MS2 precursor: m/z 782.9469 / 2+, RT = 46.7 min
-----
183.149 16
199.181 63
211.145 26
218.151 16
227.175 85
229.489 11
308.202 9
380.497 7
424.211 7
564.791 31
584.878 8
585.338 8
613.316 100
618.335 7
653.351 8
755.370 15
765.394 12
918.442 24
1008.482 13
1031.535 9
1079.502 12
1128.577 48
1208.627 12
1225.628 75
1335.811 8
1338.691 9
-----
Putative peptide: ILLPPLYFFNEAK
Posterior probability: 0.99
Other candidates: -
Modifications: none
Mass error: +5.8 ppm
Bonds covered: 7 of 12
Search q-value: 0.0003
Order not shown by the fragments: F8-E11, A12-K13
What each peak is: {"613.316": "y10++", "227.175": "b2", "1225.628": "y10", "199.181": "a2", "1128.577": "y9", "564.791": "y9++", "211.145": "internal LP", "918.442": "y7", "218.151": "y2", "183.149": "internal LP-CO", "755.370": "y6", "765.394": "internal PPLYFF", "1338.691": "y11", "1031.535": "y8"}

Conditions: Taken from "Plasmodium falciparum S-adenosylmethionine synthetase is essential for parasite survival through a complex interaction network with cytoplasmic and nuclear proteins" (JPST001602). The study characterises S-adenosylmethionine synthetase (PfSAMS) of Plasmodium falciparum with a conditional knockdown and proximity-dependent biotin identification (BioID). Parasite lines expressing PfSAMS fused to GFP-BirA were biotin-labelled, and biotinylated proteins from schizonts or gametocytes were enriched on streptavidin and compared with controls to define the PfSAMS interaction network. Experimental condition: organism: Plasmodium falciparum; strain: NF54; extract: streptavidin pull-down of biotinylated proteins; method: nanoLC-MS/MS Orbitrap Exploris 480 DDA positive mode. Digestion protease: trypsin. Fragmentation | HCD.